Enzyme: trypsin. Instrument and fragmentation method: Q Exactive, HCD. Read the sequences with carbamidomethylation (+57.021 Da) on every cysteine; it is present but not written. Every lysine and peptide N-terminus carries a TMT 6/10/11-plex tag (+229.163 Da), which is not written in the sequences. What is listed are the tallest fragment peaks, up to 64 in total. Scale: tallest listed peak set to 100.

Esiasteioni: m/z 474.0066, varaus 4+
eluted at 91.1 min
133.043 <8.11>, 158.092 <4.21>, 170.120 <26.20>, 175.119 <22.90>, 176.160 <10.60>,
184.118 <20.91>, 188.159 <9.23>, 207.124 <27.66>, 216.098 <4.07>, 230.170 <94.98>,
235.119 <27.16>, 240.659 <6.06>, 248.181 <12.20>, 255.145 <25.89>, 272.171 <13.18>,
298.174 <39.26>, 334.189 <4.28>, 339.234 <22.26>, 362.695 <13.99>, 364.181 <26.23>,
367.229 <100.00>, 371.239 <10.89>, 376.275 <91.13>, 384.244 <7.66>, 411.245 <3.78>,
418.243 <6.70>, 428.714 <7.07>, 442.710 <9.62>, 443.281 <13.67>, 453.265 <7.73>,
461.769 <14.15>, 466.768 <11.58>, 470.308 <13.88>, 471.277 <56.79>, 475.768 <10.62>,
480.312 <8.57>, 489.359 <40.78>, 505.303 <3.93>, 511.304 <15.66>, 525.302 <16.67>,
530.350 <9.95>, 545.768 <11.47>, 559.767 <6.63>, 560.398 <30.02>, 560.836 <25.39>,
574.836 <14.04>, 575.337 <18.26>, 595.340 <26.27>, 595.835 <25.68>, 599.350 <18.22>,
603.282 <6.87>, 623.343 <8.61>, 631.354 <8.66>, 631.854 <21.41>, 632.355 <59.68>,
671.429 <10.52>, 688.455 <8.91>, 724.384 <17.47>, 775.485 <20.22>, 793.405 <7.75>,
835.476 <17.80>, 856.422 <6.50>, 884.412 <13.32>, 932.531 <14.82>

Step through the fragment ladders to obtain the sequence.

The precursor's neutral mass is 1891.997 Da, given m/z 474.0066 and charge 4+.

The y series goes from the C-terminus, and its starting value is water plus a proton (19.018):
y1 376.275: +357.257 = K(+229.16)
y2 489.359: +113.084 = L/I
y3 560.398: +71.039 = A
y4 688.455: +128.057 = Q
y5 775.485: +87.030 = S
Remaining mass between the last y ion and MH+: 1117.52 = an open gap

From a start of one proton (1.007), the b ions read from the N-terminal end:
b1 367.229: +366.222 = H with the terminal +229.16
b2 480.312: +113.083 = L/I
b3 595.340: +115.028 = D
b4 724.384: +129.044 = E
b5 884.412: +160.028 = C(+57.02)

The complement of y 775.485 lies 234.11 from b 884.412: a gap that fits A + Y, or F + S, or H + P (order open)

Result: HLDEC<gap 234.11>SQALK, incomplete where a mass is shown. Read L as L or I.

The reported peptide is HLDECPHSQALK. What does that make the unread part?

Gap 234.11 -> PH (234.112)
Its calculated mass is 1891.998 Da, and the precursor gives 1891.997.

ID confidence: 99%
Assignments: {"y1 +K": 376.275, "y2 +L": 489.359, "y3 +A": 560.398, "y4 +Q": 688.455, "y5 +S": 775.485, "y7(2+) +PH": 505.303, "b1 +H": 367.229, "b1(2+)": 184.118, "b2 +L": 480.312, "b2(2+)": 240.659, "b3 +D": 595.340, "b3(2+)": 298.174, "b4 +E": 724.384, "b4(2+)": 362.695, "b5 +C": 884.412, "b5(2+)": 442.710, "b7(2+) +PH": 559.767, "b8(2+) +S": 603.282, "y4-NH3": 671.429, "a1": 339.234, "a5": 856.422, "imm. C(cam)": 133.043, "tag ion": 230.170}